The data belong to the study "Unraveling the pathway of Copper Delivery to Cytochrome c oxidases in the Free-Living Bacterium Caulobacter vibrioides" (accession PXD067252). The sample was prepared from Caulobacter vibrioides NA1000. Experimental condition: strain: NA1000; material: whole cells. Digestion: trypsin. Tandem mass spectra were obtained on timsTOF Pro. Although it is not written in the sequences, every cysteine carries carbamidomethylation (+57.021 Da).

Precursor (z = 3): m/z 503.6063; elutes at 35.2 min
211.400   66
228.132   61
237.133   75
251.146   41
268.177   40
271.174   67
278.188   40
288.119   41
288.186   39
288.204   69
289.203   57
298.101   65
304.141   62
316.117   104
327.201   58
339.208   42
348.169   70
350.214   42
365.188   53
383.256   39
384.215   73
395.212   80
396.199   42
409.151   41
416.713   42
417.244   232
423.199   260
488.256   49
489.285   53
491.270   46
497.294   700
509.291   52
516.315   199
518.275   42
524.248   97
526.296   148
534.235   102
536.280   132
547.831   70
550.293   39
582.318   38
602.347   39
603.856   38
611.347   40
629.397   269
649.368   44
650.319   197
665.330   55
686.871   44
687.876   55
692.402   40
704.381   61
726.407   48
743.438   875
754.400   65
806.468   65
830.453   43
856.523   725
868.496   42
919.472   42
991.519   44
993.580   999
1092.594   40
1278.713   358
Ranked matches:
#1 TEGEVHLNIVEIR: 99%
PTMs: none; Chemical formula: C65H109N19O22; Theoretical neutral mass: 1507.7995 Da; Source protein: Small ribosomal subunit protein uS3 (rpsC, B8H4E0); Position in protein: 95-107; Taxon: Caulobacter vibrioides; Peptide ends: one end was not made by the enzyme; Residues the ladder does not order: E4-V5, I12-R13
Peak labels: 228.132 [LN internal], 237.133 [VH internal], 271.174 [y2-NH3], 288.119 [b3], 288.204 [y2], 327.201 [NIV internal], 417.244 [y3], 423.199 [GEVH internal], 497.294 [y8++], 516.315 [y4], 602.347 [y10-H2O++], 611.347 [y10++], 629.397 [y5], 704.381 [y12++], 726.407 [y6-NH3], 743.438 [y6], 856.523 [y7], 993.580 [y8], 1278.713 [y11]